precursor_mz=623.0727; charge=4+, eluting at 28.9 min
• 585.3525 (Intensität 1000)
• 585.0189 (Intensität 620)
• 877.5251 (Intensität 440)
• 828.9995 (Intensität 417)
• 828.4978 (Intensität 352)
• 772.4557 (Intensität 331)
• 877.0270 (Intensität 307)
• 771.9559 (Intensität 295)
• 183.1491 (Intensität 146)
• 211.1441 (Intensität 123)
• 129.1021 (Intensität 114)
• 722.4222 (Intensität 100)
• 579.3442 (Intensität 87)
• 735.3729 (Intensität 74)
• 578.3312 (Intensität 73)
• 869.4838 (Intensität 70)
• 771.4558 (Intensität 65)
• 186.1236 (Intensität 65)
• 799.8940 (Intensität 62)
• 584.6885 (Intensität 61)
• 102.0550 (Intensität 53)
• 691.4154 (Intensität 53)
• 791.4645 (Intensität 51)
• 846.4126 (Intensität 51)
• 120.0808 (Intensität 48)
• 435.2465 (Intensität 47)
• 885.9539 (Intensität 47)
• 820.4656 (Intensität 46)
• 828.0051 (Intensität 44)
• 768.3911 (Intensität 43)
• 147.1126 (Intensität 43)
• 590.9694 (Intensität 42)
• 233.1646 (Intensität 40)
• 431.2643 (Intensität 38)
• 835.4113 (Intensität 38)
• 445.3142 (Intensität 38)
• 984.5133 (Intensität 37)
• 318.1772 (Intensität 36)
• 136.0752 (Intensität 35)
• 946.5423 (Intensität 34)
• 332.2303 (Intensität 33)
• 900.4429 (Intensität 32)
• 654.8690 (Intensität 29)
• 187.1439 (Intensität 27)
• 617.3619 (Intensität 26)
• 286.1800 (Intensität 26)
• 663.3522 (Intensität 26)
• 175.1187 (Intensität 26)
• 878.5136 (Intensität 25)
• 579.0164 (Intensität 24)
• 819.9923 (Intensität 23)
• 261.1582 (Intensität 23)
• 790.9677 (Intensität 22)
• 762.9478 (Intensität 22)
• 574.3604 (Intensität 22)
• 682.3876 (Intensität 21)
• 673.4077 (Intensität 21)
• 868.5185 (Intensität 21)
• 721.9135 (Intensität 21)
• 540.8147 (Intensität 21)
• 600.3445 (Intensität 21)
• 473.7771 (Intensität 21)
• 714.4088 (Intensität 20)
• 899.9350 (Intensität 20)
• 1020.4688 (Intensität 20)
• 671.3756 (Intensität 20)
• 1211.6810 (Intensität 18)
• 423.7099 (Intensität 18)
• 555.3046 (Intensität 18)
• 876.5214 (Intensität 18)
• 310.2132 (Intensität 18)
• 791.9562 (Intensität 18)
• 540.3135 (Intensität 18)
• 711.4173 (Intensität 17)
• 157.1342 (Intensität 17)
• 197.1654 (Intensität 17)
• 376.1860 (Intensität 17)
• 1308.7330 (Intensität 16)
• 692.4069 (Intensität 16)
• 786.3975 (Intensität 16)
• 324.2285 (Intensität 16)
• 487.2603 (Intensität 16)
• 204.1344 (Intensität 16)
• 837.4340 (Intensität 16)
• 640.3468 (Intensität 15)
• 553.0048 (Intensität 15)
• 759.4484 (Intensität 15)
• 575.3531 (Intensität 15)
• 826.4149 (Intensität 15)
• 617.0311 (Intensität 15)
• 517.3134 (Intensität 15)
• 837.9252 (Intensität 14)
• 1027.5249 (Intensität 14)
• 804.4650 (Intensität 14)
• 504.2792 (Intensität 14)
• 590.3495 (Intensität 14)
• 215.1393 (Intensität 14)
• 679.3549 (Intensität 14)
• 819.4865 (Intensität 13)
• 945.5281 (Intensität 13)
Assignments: 147.1126 (y1), 204.1344 (y2), 318.1772 (y3), 431.2643 (y4), 578.3312 (y5), 691.4154 (y6), 820.4656 (y7), 186.1236 (b2), 946.5423 (b9), 473.7771 (b9^2+), 555.3046 (b10^2+), 735.3729 (b14^2+), 799.8940 (b15^2+), 835.4113 (b16^2+), 899.9350 (b17^2+), 129.1021 (y1-H2O), 692.4069 (b7-H2O), 640.3468 (b12-H2O^2+), 826.4149 (b16-H2O^2+), 102.0550 (imm(E)), 120.0808 (imm(F)), 136.0752 (imm(Y)), 900.4429 (b17^2+ 13C)
Peptide matches:
1) KGQVTPVHVYTSGDEAELFLNGK	good
Modified residues: none; Theoretical neutral mass: 2488.2598 Da; Protein: Glycoside hydrolase family 2 sugar binding (Amuc_0290, B2UMS6); Location: 797-819; Neutral mass: 2488.262 Da; Residues the ladder does not order: K1-G2, Q3-V9, T11-D14

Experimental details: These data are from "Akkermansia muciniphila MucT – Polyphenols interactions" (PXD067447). In terms of species, the sample is from Akkermansia muciniphila ATCC BAA-835. Conditions of this sample: strain: MucT (ATCC BAA-835); material: cells; medium: basal medium; treatment: vehicle control; time: 21 h. Peptides were generated by digestion with trypsin. The instrument in this experiment was Orbitrap Exploris 480; ions were fragmented by HCD.